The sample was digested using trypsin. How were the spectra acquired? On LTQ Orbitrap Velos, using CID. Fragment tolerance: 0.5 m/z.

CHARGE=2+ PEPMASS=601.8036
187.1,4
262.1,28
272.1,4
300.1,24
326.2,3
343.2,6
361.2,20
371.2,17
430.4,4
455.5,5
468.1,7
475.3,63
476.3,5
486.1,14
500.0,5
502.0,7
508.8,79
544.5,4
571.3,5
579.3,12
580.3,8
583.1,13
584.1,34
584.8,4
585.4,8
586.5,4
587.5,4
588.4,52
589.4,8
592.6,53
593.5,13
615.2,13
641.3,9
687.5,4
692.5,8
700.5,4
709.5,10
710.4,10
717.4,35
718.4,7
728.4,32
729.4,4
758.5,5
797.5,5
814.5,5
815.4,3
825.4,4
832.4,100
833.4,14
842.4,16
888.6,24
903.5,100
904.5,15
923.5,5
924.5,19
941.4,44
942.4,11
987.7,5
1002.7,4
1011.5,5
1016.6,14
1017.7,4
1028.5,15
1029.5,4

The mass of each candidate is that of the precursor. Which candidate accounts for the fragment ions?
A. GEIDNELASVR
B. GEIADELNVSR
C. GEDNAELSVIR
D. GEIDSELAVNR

Answer: B

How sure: 99%
Labelled peaks:
- y2, 262.1
- y3, 361.2
- y4, 475.3
- y5, 588.4
- y6, 717.4
- y7, 832.4
- y8, 903.5
- y9, 1016.6
- y9++, 508.8
- b2, 187.1
- b3, 300.1
- b4, 371.2
- b5, 486.1
- b6, 615.2
- b7, 728.4
- b8, 842.4
- b9, 941.4
- b10, 1028.5
- y5-NH3, 571.3
- b7-H2O, 710.4
- b8-NH3, 825.4
- b9-H2O, 923.5
- b9-NH3, 924.5
- b10-NH3, 1011.5
- a3, 272.1
- parent-H2O++, 592.6
- y4 isotope, 476.3
- y5 isotope, 589.4
- y6 isotope, 718.4
- b7 isotope, 729.4
- y7 isotope, 833.4
- y8 isotope, 904.5
- b9 isotope, 942.4
- y9 isotope, 1017.7
- b10 isotope, 1029.5